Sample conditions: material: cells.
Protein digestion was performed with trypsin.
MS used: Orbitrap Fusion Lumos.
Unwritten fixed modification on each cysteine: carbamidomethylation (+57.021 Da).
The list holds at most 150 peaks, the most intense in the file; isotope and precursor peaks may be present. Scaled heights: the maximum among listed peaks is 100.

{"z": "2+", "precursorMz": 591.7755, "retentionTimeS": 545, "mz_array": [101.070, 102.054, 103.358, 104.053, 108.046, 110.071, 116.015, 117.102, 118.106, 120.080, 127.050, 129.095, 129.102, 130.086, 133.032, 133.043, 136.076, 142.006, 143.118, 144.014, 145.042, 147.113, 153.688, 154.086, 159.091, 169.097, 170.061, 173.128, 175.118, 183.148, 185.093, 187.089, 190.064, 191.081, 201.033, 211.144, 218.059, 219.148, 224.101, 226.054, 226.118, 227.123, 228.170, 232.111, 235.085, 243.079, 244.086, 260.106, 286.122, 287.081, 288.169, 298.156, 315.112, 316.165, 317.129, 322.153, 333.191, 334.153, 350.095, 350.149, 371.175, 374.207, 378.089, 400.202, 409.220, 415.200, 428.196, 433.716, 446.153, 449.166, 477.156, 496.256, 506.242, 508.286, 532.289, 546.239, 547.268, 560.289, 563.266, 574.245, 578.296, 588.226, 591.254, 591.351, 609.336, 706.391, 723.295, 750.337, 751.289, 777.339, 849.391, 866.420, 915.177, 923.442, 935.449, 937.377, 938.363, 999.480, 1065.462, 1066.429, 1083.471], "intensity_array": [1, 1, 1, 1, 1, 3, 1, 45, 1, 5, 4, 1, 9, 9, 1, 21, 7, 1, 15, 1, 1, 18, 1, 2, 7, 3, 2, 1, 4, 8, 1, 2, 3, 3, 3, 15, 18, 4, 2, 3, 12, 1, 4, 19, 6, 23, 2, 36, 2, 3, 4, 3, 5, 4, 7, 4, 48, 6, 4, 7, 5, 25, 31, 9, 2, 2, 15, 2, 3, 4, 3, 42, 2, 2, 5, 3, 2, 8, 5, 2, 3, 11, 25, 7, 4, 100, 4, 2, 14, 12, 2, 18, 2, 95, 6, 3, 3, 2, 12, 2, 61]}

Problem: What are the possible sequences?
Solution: VCGCPLYWK - secure, 99%

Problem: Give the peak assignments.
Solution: 129.102 (y1-H2O) | 130.086 (y1-NH3) | 133.043 (Imm-C(cam)) | 136.076 (Imm-Y) | 147.113 (y1) | 159.091 (Imm-W) | 183.148 (int(PL-CO)) | 190.064 (int(CG-CO)) | 211.144 (int(PL)) | 218.059 (int(CG)) | 232.111 (a2) | 260.106 (b2) | 315.112 (int(GCP)) | 316.165 (y2-NH3) | 317.129 (b3) | 322.153 (int(YW-CO)) | 333.191 (y2) | 350.149 (int(YW)) | 371.175 (int(CPL)) | 374.207 (int(PLY)) | 378.089 (int(CGC)) | 428.196 (int(GCPL)) | 433.716 (y6^2) | 449.166 (a4) | 477.156 (b4) | 496.256 (y3) | 560.289 (int(PLYW)) | 609.336 (y4) | 706.391 (y5) | 849.391 (y6-NH3) | 866.420 (y6) | 923.442 (y7) | 1083.471 (y8)